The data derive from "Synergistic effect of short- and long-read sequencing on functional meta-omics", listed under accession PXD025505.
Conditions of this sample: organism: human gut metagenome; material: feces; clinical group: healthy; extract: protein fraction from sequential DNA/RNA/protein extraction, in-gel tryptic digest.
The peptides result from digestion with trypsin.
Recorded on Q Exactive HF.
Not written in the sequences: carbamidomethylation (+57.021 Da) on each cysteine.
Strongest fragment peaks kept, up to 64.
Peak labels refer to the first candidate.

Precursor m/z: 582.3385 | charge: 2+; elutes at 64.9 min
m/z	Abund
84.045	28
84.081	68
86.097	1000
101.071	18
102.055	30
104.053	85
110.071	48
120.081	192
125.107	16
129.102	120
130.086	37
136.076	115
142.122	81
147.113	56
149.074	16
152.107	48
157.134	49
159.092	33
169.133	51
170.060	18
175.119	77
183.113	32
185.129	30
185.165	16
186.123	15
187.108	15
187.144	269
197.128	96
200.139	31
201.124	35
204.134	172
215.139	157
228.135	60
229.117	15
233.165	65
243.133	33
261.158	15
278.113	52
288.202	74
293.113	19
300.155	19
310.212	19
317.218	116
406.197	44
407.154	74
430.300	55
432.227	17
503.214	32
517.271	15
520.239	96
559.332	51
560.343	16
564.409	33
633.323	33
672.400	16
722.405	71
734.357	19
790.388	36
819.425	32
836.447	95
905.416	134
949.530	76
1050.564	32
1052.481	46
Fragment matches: y1 = 147.113, y2 = 204.134, y3 = 317.218, y4 = 430.300, y6 = 722.405, y7 = 836.447, y8 = 949.530, y9 = 1050.564, b2 = 215.139, y1-H2O = 129.102, y1-NH3 = 130.086, y2-H2O = 186.123, y2-NH3 = 187.108, y7-NH3 = 819.425, b2-H2O = 197.128, b3-H2O = 310.212, a2 = 187.144, internal LN-CO = 200.139, internal LN = 228.135, internal EI = 243.133, internal NY = 278.113, internal YE = 293.113, internal YEI = 406.197, internal NYE = 407.154, internal LNYE = 520.239, immonium E-H2O = 84.045, immonium K-NH3 = 84.081, immonium L/I = 86.097, immonium E = 102.055, immonium Y = 136.076
Top hit: LTLNYEIIGK - almost certain
Elemental formula: C54H90N12O16; Theoretical neutral mass: 1162.6598 Da; Precursor mass error: +2.3 ppm; Backbone bonds with an ion: 8 of 9; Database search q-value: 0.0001; Residues the ladder does not order: Y5-E6
Probably mixed in: IFDCLNDIR/2 at m/z 583.29, with y1 = 175.119, b2 = 261.158, y2 = 288.202, y4 = 517.271, y6 = 790.388, y7 = 905.416, y8 = 1052.481